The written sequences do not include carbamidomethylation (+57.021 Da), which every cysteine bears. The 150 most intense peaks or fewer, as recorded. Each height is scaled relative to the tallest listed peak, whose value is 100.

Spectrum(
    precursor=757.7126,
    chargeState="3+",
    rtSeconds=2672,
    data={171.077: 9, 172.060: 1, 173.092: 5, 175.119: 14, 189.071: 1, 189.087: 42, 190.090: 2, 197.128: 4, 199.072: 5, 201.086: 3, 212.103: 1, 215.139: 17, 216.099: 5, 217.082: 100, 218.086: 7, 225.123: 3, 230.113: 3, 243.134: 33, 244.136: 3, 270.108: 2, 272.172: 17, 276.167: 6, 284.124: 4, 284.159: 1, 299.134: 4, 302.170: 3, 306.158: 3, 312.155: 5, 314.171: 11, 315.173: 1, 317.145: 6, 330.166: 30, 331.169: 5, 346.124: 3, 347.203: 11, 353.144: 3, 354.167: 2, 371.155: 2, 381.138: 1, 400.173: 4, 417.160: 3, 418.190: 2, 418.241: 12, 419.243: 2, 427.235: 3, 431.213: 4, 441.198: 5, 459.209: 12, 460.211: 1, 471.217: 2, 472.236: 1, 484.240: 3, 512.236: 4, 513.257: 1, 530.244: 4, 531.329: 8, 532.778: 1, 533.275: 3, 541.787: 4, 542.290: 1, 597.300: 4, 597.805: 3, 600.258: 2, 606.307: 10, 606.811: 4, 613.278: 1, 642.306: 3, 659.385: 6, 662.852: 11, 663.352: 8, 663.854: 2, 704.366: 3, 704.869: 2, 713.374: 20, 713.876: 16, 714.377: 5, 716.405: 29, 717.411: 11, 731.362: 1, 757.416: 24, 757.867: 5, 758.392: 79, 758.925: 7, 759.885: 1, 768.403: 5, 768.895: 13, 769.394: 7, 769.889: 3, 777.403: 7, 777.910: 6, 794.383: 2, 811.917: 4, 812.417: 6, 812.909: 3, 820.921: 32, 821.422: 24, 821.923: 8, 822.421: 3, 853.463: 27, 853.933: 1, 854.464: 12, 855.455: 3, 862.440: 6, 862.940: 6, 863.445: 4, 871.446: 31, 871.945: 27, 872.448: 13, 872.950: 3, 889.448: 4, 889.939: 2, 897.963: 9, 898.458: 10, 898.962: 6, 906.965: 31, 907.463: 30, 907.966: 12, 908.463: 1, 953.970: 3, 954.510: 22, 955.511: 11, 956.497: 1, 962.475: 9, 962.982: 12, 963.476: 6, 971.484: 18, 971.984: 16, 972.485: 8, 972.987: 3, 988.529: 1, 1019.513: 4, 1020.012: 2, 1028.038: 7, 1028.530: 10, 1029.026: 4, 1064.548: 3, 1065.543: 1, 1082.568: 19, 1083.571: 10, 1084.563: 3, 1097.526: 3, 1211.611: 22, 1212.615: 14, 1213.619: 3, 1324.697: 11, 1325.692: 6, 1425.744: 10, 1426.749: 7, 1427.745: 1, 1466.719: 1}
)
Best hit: SELEATSQTLEQTHGQLAATR (0.99)
Calculated monoisotopic mass: 2270.1139 Da | Bond coverage: 19 of 20 | Observed mass: 2270.116 Da
Explained peaks: 173.092 [int AT], 175.119 [y1], 189.087 [a2], 190.090 [a2 isotope], 197.128 [int TL-H2O], 199.072 [b2-H2O], 201.086 [int EA], 212.103 [int QT-H2O], 215.139 [int TL], 216.099 [int SQ], 217.082 [b2], 218.086 [b2 isotope], 225.123 [int EL-H2O], 230.113 [int QT], 243.134 [int EL], 244.136 [int EL isotope], 276.167 [y2], 299.134 [int TSQ-H2O], 302.170 [a3], 312.155 [b3-H2O], 314.171 [int LEA], 315.173 [int LEA isotope], 317.145 [int TSQ], 330.166 [b3], 331.169 [b3 isotope], 347.203 [y3], 418.190 [int TSQT], 418.241 [y4], 419.243 [y4 isotope], 427.235 [y8 2+], 431.213 [a4], 441.198 [b4-H2O], 459.209 [b4], 460.211 [b4 isotope], 512.236 [b5-H2O], 530.244 [b5], 531.329 [y5], 532.778 [y10-H2O 2+], 533.275 [y10-NH3 2+], 541.787 [y10 2+], 542.290 [y10 2+ isotope], 597.300 [y11-H2O 2+], 597.805 [y11-H2O 2+ isotope], 606.307 [y11 2+], 606.811 [y11 2+ isotope], 613.278 [b6-H2O], 659.385 [y6], 662.852 [y12 2+], 663.352 [y12 2+ isotope], 663.854 [y12 2+ 2nd isotope], 704.366 [y13-H2O 2+], 704.869 [y13-H2O 2+ isotope], 713.374 [y13 2+], 713.876 [y13 2+ isotope], 714.377 [y13 2+ 2nd isotope], 716.405 [y7], 717.411 [y7 isotope], 768.403 [y14-H2O 2+], 768.895 [y14-NH3 2+], 769.394 [y14-NH3 2+ isotope], 769.889 [y14-NH3 2+ 2nd isotope], 777.403 [y14 2+], 777.910 [y14 2+ isotope], 811.917 [y15-H2O 2+], 812.417 [y15-H2O 2+ isotope], 820.921 [y15 2+], 821.422 [y15 2+ isotope], 821.923 [y15 2+ 2nd isotope], 822.421 [y15 2+ 3rd isotope], 853.463 [y8], 854.464 [y8 isotope], 862.440 [y16-H2O 2+], 862.940 [y16-H2O 2+ isotope], 863.445 [y16-H2O 2+ 2nd isotope], 871.446 [y16 2+], 871.945 [y16 2+ isotope], 872.448 [y16 2+ 2nd isotope], 872.950 [y16 2+ 3rd isotope], 897.963 [y17-H2O 2+], 898.458 [y17-H2O 2+ isotope], 898.962 [y17-H2O 2+ 2nd isotope], 906.965 [y17 2+], 907.463 [y17 2+ isotope], 907.966 [y17 2+ 2nd isotope], 908.463 [y17 2+ 3rd isotope], 954.510 [y9], 955.511 [y9 isotope], 962.475 [y18-H2O 2+], 962.982 [y18-H2O 2+ isotope], 963.476 [y18-H2O 2+ 2nd isotope], 971.484 [y18 2+], 971.984 [y18 2+ isotope], 972.485 [y18 2+ 2nd isotope], 972.987 [y18 2+ 3rd isotope], 1019.513 [y19-NH3 2+], 1020.012 [y19-NH3 2+ isotope], 1082.568 [y10], 1083.571 [y10 isotope], 1211.611 [y11], 1212.615 [y11 isotope], 1213.619 [y11 2nd isotope], 1324.697 [y12], 1325.692 [y12 isotope], 1425.744 [y13], 1426.749 [y13 isotope], 1427.745 [y13 2nd isotope]

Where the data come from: Sample organism: Myxococcus xanthus DK 1622. Recorded for this sample: strain: DK1622 derivative. Digestion protease: trypsin. Acquired on Q Exactive.